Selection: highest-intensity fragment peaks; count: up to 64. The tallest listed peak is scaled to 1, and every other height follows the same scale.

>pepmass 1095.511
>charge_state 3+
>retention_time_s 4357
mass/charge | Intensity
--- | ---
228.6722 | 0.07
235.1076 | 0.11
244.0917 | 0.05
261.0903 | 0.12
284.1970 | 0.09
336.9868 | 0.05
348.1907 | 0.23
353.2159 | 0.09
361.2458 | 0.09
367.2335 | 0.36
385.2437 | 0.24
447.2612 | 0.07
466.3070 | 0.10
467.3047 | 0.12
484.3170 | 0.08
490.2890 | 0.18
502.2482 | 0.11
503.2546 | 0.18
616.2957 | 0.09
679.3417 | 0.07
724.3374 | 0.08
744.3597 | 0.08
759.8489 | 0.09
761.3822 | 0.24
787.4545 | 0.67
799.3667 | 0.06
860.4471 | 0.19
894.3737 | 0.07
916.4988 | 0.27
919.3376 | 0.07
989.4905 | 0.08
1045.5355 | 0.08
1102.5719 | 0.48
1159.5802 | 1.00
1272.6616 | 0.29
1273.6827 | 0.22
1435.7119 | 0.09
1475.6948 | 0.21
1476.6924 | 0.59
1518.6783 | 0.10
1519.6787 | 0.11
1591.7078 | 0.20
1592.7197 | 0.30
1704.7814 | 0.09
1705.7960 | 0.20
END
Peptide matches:
1) AYLVENAVELDDDAMEAYLGGEEPSIETIK, probability 90%
Modifications: none
Formula: C143H222N32O54S
Theoretical neutral mass: 3283.5330 Da
Bond coverage: 16 of 29
Annotated peaks: 235.11 = b2; 244.09 = internal EN; 261.09 = internal ME; 348.19 = b3; 361.25 = y3; 447.26 = b4; 490.29 = y4; 744.36 = b7-NH3; 761.38 = b7; 787.45 = y7; 860.45 = b8; 916.50 = y8; 989.49 = b9; 1045.54 = y9; 1102.57 = b10; 1159.58 = y11; 1272.66 = y12; 1435.71 = y13; 1518.68 = b14; 1519.68 = b14 isotope

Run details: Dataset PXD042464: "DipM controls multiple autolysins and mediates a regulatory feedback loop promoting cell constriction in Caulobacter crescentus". The sample originates from Caulobacter vibrioides. Sample conditions: strain: NA1000 derivative; material: cells; extract: anti-FLAG co-immunoprecipitation after formaldehyde crosslinking. Digestion was done with trypsin. The mass spectrometer used was Q Exactive Plus, with HCD as the fragmentation method.